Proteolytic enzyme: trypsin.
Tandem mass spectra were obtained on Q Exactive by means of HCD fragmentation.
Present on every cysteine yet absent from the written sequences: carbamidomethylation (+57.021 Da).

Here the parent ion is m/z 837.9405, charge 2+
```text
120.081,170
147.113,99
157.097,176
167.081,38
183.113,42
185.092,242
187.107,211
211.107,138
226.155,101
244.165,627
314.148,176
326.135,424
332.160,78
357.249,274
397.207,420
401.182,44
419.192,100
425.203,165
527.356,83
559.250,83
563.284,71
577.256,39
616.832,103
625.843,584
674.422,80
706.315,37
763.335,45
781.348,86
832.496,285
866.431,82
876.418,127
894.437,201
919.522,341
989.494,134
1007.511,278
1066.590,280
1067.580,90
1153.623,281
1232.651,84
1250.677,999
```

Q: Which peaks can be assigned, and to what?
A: 120.081: imm(F); 147.113: y1; 157.097: internal PS-CO; 167.081: internal PS-H2O; 183.113: a2; 185.092: internal PS; 211.107: b2; 226.155: y2-H2O; 244.165: y2; 314.148: internal PSF-H2O; 326.135: b3; 332.160: internal PSF; 357.249: y3; 397.207: a4; 419.192: internal PSFS; 425.203: b4; 527.356: y5; 616.832: y12-H2O 2+; 625.843: y12 2+; 674.422: y6; 832.496: y8; 919.522: y9; 1066.590: y10; 1153.623: y11; 1250.677: y12

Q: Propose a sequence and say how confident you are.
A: (pyro)-QVDVPSFSGTFGILPK [99%]